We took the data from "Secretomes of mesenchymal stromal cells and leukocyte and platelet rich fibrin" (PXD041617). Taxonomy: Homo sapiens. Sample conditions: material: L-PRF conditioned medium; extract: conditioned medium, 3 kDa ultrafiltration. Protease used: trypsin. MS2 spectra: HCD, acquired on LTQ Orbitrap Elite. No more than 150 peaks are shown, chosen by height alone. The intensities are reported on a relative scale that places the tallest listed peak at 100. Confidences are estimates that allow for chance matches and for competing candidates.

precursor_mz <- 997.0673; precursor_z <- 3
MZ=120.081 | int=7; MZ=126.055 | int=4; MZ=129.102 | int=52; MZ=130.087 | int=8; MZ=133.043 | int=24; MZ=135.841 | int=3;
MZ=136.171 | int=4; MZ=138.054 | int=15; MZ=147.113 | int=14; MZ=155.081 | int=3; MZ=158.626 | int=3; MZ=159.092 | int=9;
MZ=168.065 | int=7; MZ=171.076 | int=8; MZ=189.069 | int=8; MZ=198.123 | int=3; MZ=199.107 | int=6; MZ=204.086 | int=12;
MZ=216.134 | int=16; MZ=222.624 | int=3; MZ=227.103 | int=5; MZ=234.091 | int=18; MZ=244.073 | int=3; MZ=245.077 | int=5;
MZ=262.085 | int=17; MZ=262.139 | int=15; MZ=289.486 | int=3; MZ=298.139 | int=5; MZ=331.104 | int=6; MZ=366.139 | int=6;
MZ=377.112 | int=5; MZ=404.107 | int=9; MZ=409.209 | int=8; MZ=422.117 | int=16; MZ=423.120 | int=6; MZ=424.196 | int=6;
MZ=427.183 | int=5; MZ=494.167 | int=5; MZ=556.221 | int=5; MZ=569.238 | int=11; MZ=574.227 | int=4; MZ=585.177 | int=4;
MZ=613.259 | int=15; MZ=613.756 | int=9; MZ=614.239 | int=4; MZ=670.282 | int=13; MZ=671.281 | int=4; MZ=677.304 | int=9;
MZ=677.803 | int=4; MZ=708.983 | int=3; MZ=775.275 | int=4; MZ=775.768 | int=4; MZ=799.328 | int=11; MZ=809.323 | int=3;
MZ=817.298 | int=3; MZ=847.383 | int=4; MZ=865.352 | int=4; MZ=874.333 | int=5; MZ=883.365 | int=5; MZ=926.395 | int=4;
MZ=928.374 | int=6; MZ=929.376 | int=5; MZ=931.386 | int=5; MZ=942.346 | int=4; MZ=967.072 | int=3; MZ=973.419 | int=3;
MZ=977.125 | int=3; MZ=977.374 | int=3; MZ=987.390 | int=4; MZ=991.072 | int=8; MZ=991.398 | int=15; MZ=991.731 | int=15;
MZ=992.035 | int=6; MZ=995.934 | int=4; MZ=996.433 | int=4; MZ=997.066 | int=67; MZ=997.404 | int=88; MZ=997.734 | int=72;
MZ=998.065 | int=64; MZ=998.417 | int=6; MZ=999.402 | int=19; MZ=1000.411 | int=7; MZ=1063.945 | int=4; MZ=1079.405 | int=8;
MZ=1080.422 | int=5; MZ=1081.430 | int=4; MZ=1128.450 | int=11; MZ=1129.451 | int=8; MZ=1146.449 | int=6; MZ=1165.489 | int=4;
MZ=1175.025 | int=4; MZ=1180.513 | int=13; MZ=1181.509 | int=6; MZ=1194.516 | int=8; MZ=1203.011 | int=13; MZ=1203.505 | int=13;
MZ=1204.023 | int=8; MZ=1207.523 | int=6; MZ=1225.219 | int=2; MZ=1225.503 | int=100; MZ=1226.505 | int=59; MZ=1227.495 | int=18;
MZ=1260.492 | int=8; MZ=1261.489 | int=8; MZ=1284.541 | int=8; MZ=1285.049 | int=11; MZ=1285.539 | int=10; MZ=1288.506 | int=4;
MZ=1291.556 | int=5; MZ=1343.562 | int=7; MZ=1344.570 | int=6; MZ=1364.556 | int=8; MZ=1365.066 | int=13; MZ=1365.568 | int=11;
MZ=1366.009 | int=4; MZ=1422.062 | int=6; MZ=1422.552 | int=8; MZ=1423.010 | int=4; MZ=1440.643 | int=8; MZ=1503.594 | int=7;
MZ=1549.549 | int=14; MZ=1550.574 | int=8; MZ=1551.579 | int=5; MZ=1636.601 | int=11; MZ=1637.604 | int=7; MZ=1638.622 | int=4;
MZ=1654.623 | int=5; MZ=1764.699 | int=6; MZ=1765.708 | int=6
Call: C[Carbamidomethyl]TC[Carbamidomethyl]YGGSRGFNC[Carbamidomethyl]ESKPEAEETC[Carbamidomethyl]FDK, secure, 99%
Mods: carbamidomethylation on C1, carbamidomethylation on C3, carbamidomethylation on C12 and carbamidomethylation on C22 | Formula: C121H181N35O46S4 | Monoisotopic mass: 2988.1783 Da | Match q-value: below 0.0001 | Protein's organism: Homo sapiens | Cleavage: one end was not made by the enzyme | Order not fixed by the main ion series: C1-T2, G5-R8, G9-F10, C12-E13
Peak labels: 120.08 [immonium F], 129.10 [y1-H2O], 130.09 [y1-NH3], 133.04 [a1], 147.11 [y1], 198.12 [internal-SK-H2O], 199.11 [internal-PE-CO], 216.13 [internal-SK], 227.10 [internal-PE], 234.09 [a2], 244.07 [b2-H2O], 262.09 [b2], 262.14 [y2], 298.14 [internal-PEA], 377.11 [internal-C[Carbamidomethyl]ES], 404.11 [b3-H2O], 409.21 [y3], 422.12 [b3], 423.12 [b3+i], 427.18 [internal-PEAE], 556.22 [y9-NH3²⁺], 569.24 [y4], 585.18 [b4], 613.26 [y10²⁺], 613.76 [y10²⁺+i], 670.28 [y5], 671.28 [y5+i], 677.30 [y11²⁺], 677.80 [y11²⁺+i], 775.28 [b13²⁺], 799.33 [y6], 865.35 [y14²⁺], 874.33 [b15-NH3²⁺], 928.37 [y7], 929.38 [y7+i], 931.39 [b16²⁺], 942.35 [b8], 987.39 [b17-NH3²⁺], 991.07 [precursor-H2O³⁺], 991.40 [precursor-H2O³⁺+i], 991.73 [precursor-H2O³⁺+2i], 997.07 [precursor³⁺], 997.40 [precursor³⁺+i], 997.73 [precursor³⁺+2i], 998.07 [precursor³⁺+3i], 999.40 [y8], 1000.41 [y8+i], 1128.45 [y9], 1129.45 [y9+i], 1146.45 [b10], 1165.49 [y20-H2O²⁺], 1194.52 [y21-NH3²⁺], 1203.01 [y21²⁺], 1203.51 [y21²⁺+i], 1225.50 [y10], 1226.51 [y10+i], 1260.49 [b11], 1261.49 [b11+i], 1284.54 [y22²⁺], 1285.05 [y22²⁺+i], 1364.56 [b23²⁺], 1365.07 [b23²⁺+i], 1365.57 [b23²⁺+2i], 1422.06 [b24²⁺], 1422.55 [b24²⁺+i], 1440.64 [y12], 1549.55 [b13], 1636.60 [b14], 1637.60 [b14+i], 1764.70 [b15], 1765.71 [b15+i]